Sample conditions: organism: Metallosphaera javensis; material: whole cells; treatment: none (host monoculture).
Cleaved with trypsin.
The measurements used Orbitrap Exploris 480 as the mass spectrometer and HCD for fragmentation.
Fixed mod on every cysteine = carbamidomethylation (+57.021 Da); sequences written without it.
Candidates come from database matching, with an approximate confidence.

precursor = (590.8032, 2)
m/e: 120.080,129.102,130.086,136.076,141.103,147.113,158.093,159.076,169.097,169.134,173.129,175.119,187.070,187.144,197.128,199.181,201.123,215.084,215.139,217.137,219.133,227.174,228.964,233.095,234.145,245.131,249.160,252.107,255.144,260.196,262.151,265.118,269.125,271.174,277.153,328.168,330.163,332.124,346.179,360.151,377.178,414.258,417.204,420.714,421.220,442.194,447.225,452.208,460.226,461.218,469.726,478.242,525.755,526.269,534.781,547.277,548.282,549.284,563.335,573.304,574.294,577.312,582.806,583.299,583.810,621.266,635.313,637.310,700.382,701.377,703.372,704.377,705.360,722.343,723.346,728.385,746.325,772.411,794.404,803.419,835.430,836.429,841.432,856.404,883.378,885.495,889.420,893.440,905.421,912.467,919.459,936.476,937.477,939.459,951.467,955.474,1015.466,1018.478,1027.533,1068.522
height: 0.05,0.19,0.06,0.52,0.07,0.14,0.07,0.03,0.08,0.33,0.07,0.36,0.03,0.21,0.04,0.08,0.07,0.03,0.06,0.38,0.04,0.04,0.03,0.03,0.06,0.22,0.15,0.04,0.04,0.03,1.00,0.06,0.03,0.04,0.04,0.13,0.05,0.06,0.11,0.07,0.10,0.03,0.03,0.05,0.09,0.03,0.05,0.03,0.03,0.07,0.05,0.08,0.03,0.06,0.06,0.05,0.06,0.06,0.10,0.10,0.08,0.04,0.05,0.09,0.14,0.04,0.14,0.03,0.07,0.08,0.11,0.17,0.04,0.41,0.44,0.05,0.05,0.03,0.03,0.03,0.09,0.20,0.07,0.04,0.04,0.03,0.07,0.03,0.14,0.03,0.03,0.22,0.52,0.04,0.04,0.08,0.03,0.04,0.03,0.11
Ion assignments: y1-NH3 158.093 | y1 175.119 | a2 217.137 | b2 245.131 | b3-H2O 328.168 | b3 346.179 | y4 447.225 | y9-NH3++ 460.226 | y10-NH3++ 525.755 | y5 548.282 | y6 635.313 | y7 722.343 | y8 835.430 | y9-NH3 919.459 | y9 936.476
Leading candidate: IMTISSTASNR (secure)
Modified residues: none | Calculated monoisotopic mass: 1179.5918 Da | Precursor error: +0.1 ppm | Matched intensity: 23% | Backbone bonds with an ion: 7 of 10 | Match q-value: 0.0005 | Neutral mass: 1179.592 Da